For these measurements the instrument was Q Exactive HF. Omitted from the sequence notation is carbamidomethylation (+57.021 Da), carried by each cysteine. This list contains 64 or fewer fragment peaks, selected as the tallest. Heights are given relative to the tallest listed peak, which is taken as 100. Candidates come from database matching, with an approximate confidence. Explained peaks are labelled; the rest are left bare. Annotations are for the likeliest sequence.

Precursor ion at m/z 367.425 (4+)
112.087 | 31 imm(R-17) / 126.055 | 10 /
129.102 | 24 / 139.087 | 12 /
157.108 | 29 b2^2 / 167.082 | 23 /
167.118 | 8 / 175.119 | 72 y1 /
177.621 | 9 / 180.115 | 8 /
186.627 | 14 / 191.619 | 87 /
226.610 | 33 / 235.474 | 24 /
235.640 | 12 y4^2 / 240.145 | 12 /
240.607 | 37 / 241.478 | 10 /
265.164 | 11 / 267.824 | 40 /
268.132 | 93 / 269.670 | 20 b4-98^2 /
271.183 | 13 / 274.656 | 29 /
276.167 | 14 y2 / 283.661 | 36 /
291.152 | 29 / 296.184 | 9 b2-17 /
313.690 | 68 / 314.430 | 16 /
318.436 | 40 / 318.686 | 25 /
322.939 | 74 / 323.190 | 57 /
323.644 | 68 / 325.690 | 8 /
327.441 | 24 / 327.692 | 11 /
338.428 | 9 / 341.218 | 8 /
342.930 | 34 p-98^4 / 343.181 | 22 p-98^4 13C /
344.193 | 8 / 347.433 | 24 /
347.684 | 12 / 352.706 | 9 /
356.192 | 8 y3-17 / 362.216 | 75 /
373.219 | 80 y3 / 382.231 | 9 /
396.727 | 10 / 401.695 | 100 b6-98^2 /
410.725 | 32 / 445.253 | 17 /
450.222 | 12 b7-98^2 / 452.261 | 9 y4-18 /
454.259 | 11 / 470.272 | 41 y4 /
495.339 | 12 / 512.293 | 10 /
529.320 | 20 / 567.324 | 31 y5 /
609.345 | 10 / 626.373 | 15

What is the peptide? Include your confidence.
RRRS[Phospho]PS[Phospho]PPPTR
Certainty: near certain, 99%

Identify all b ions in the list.
b2.

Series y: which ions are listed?
y1, y2, y3, y4 and y5.

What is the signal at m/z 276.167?
The annotation at m/z 276.167 is y2, which stands for the last 2 residues (TR), charge 1+.

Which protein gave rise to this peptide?
Serine/arginine repetitive matrix protein 1 (SRRM1, Q8IYB3), residues 546 to 556.